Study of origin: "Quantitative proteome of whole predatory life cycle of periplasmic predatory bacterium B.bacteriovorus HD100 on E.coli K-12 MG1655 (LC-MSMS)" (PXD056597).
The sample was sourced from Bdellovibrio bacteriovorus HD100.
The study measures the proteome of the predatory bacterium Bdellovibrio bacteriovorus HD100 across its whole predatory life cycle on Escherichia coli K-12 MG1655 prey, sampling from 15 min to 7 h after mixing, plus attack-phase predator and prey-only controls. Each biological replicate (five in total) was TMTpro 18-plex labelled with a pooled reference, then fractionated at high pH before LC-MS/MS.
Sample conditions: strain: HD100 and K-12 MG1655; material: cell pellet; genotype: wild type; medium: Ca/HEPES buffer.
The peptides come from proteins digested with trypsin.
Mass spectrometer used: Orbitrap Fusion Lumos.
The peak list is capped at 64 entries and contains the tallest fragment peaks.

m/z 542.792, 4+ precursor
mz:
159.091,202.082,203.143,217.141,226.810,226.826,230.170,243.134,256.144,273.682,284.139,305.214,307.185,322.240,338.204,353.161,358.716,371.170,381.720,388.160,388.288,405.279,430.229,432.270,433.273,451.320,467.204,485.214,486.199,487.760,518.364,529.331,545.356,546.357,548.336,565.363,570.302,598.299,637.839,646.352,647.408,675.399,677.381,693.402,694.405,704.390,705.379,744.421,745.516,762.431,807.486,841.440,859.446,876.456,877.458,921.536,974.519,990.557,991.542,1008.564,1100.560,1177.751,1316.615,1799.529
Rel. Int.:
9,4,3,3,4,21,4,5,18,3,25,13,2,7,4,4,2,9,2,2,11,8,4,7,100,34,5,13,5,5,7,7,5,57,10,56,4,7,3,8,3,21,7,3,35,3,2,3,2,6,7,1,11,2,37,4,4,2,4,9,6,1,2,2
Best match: [+304.2071]-QLESDPWSNIENK[+304.2071]
Estimated confidence: 0.99
Close rivals: none close
PTMs: a TMTpro tag on the N-terminus and a TMTpro tag on K13 | Molecular formula: C83[13C]14H152N20[15N]4O31 | Share of listed intensity explained: 82% | Bonds covered: 12 of 12 | Protein: Small ribosomal subunit protein bS1 (rpsA, Q6MP05) | Location: 468-480 | Taxon: Bdellovibrio bacteriovorus | Order not fixed by the main ion series: none
Fragment ions:
451.32 → y1
565.36 → y2
694.41 → y3
807.49 → y4
921.54 → y5
1008.56 → y6
646.35 → y8^2+
433.27 → b1
546.36 → b2
675.40 → b3
762.43 → b4
877.46 → b5
974.52 → b6
548.34 → y2-NH3
677.38 → y3-NH3
990.56 → y6-H2O
991.54 → y6-NH3
637.84 → y8-NH3^2+
529.33 → b2-NH3
744.42 → b4-H2O
859.45 → b5-H2O
405.28 → a1
518.36 → a2
647.41 → a3
202.08 → int(SN)
243.13 → int(LE)
256.14 → int(PW-CO)
284.14 → int(PW)
353.16 → int(PWS-H2O)
371.17 → int(PWS)
388.16 → int(WSN)
485.21 → int(PWSN)
486.20 → int(SDPW)
598.30 → int(PWSNI)
159.09 → W immonium
305.21 → tag ion